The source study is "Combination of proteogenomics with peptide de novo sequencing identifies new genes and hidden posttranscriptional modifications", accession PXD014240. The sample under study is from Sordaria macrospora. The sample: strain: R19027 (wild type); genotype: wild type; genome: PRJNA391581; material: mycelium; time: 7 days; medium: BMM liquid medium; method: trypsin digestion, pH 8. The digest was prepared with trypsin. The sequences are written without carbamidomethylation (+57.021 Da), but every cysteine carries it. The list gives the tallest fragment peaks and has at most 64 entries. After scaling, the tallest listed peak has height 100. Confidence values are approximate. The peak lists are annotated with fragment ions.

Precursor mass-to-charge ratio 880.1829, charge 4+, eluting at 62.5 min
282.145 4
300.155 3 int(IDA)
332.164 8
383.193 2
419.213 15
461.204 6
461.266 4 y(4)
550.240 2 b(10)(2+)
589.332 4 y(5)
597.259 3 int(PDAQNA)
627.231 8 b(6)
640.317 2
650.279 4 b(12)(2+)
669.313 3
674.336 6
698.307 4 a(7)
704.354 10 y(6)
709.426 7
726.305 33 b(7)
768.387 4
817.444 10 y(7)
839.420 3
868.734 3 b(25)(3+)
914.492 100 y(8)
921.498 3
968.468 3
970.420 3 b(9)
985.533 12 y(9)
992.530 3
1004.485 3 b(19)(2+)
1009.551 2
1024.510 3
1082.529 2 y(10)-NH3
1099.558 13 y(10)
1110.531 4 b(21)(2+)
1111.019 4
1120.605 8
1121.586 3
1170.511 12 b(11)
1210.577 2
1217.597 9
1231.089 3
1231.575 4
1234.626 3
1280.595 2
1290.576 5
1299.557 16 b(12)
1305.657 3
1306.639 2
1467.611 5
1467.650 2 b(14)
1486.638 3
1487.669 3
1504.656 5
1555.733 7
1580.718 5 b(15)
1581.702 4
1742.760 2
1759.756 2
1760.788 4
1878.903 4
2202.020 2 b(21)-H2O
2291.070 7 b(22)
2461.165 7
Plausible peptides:
1. SDDATHVPFEAEPAIKIDAPDAQNAPLDQSQVK	0.99
Mods: none
Elemental formula: C152H237N41O55
Theoretical neutral mass: 3516.7009 Da
Explained intensity: 61%
Protein match: Uncharacterized protein (SMACR_07182, A0A8S8ZNW8)
Position in protein: 11-43
Measured neutral mass: 3516.702 Da